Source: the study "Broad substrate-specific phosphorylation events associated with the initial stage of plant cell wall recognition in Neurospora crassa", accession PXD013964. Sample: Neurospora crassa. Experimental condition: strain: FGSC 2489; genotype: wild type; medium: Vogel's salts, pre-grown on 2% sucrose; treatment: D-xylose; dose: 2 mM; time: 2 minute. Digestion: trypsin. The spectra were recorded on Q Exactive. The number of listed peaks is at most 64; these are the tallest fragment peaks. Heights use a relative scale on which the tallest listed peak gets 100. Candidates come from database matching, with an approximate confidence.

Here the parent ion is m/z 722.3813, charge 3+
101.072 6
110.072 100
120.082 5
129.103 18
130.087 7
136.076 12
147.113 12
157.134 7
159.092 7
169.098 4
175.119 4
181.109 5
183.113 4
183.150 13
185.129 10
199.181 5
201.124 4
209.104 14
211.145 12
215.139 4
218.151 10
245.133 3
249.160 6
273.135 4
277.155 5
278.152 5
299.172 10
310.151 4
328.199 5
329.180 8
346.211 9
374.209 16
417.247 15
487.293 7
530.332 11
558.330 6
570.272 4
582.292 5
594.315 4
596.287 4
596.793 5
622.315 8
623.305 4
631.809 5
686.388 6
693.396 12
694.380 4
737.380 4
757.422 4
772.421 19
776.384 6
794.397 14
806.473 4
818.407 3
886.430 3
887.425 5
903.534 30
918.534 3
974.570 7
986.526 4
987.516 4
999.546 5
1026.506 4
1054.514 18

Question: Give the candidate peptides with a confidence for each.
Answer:
1. LANWHATPYHAPLYLAQAK: secure, 99%

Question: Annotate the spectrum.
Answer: 101.07 imm(Q) | 110.07 imm(H) | 129.10 y1-H2O+ | 130.09 y1-NH3+ | 136.08 imm(Y) | 147.11 y1+ | 157.13 a2+ | 159.09 imm(W) | 169.10 internal AP | 181.11 internal HA-CO | 183.15 internal PL-CO | 185.13 b2+ | 201.12 y2-NH3+ | 209.10 internal HA | 211.15 internal PL | 218.15 y2+ | 249.16 internal LY-CO | 277.16 internal LY | 299.17 b3+ | 310.15 internal HAT | 328.20 y3-H2O+ | 329.18 y3-NH3+ | 346.21 y3+ | 374.21 internal PLY | 417.25 y4+ | 487.29 internal PLYL | 530.33 y5+ | 558.33 internal PLYLA | 594.32 a5+ | 596.29 b10++ | 596.79 b10++ 13C | 622.32 b5+ | 631.81 b11++ | 686.39 internal PLYLAQ | 693.40 y6+ | 772.42 y14++ | 776.38 b7-H2O+ | 794.40 b7+ | 806.47 y7+ | 818.41 b14++ | 903.53 y8+ | 974.57 y9+ | 1054.51 b9+

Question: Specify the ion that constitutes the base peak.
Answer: At m/z 110.072: imm(H), corresponding to the immonium ion of histidine.